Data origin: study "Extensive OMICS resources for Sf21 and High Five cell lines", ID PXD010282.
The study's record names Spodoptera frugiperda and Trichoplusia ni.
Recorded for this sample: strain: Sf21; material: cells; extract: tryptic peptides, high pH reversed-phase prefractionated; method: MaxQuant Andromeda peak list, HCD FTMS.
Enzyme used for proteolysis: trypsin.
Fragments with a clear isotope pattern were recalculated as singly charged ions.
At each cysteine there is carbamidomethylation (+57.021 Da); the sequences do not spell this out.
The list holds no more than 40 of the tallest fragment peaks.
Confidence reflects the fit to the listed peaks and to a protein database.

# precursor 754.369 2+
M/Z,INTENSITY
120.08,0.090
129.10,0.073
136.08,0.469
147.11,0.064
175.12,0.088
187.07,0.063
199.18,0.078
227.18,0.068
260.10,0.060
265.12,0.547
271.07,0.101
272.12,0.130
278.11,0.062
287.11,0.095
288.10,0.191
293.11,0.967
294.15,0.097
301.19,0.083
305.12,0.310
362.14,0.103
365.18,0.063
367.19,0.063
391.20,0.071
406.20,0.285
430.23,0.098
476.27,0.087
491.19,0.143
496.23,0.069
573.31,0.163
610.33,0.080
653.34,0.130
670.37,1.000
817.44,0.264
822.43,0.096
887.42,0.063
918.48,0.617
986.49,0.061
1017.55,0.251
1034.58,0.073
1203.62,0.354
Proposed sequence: NW[+3.9949]GEVTFPPPFGR [90%]
Explained intensity: 51%; Cleavages seen: 9 of 12; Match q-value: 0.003; Observed mass: 1506.723 Da
Ions assigned: 670.37 y6; 918.48 y8; 1203.62 y11; 305.12 b2; 817.44 y7; 1017.55 y9; 288.10 b2-NH3; 573.31 y5; 491.19 b4; 653.34 y6-NH3; 362.14 b3; 287.11 b2-H2O; 120.08 imm F; 175.12 y1; 476.27 y4; 187.07 int(GE)